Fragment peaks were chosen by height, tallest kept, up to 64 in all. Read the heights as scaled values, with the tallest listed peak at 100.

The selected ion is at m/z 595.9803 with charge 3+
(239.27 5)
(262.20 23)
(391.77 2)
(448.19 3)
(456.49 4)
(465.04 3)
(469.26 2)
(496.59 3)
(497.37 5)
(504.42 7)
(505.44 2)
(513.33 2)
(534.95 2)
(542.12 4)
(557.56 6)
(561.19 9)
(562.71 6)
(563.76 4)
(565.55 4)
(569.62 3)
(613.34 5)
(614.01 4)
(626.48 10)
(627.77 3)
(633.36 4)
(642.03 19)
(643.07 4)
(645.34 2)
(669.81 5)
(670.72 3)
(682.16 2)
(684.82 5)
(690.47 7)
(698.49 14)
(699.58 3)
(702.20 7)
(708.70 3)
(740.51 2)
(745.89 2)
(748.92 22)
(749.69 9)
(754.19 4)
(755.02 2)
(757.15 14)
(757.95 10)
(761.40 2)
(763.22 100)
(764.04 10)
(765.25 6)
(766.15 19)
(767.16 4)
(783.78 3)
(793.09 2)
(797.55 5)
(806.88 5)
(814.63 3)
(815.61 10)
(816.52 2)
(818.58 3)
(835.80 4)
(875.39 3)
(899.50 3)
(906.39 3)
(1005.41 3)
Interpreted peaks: no ion series assigned
Candidate: unidentified
Neutral mass: 1784.919 Da

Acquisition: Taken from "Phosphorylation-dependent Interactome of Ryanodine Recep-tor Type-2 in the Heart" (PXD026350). Taxonomy: Mus musculus. Conditions of this sample: material: heart ventricle lysate. Protease: trypsin. Which instrument and fragmentation? LTQ Orbitrap Discovery and CID. Fragment m/z values are accurate only to about 0.5.